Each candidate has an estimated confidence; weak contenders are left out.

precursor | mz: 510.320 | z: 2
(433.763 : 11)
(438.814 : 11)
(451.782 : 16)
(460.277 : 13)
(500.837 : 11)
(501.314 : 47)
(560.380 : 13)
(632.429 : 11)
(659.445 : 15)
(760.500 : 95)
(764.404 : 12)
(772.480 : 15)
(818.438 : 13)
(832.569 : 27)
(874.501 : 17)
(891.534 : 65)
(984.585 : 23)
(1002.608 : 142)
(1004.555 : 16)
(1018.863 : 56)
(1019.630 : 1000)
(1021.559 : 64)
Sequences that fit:
- KMTVALKTK (confidence 0.99)
Modified residues: none
Formula: C45H86N12O12S
Monoisotopic mass: 1018.6209 Da
Backbone bonds with an ion: 5 of 8
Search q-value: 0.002
Observed mass: 1018.625 Da
Residues whose order the peaks leave open: A5-K7, T8-K9
Annotation: prec 1019.63, y7 760.50, y8 891.53, prec-H2O++ 501.31, y8-NH3 874.50, b7 772.48, y6 659.45, y5 560.38

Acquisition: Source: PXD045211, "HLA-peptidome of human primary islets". Biological source: Homo sapiens. The spectra come from peptides that were not subjected to protease digestion. Acquisition instrument: timsTOF SCP.